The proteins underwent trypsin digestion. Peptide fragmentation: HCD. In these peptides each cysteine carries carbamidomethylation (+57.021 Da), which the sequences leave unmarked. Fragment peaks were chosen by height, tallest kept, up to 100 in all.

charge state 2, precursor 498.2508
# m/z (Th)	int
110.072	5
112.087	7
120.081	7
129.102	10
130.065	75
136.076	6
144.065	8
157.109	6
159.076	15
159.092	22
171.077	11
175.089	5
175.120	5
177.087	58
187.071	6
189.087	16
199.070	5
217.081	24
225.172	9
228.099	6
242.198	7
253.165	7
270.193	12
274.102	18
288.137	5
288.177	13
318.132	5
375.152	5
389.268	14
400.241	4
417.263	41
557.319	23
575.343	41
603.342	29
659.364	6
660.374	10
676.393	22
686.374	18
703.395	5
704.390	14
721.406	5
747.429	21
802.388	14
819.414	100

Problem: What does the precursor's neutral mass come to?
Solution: 994.487 Da, calculated as (m/z − 1.00728) × 2.

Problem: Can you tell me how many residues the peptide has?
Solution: A total of 8 residues.

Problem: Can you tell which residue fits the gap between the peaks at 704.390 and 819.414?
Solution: Spacing 115.024 -> aspartate (D), residue mass 115.027.

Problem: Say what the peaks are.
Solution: 819.414 = b_6+; 177.087 = y_2+; 575.343 = a_4+; 417.263 = b_3+; 603.342 = b_4+; 217.081 = int(TD); 676.393 = a_5+; 159.092 = W immonium; 686.374 = b_5-H2O+; 274.102 = y_3-H2O+; 189.087 = int(TD-CO); 159.076 = y_2-H2O+; 802.388 = b_6-NH3+; 704.390 = b_5+; 389.268 = a_3+; 270.193 = b_2+; 242.198 = a_2+; 112.087 = R-NH3 immonium; 120.081 = F immonium; 253.165 = b_2-NH3+; 375.152 = y_4-H2O+; 199.070 = int(TD-H2O); 318.132 = int(TDT); 288.137 = int(WT)

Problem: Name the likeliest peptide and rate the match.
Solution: RLFWTDTG, 0.98

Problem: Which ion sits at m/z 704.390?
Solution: m/z 704.390, ion b_5+, the first 5 residues (RLFWT), charge 1+.

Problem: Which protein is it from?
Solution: Pro-epidermal growth factor (EGF, P01133), residues 611 to 618.

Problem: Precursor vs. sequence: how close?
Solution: The m/z should be 498.2509 in theory, so the error is -0.2 ppm.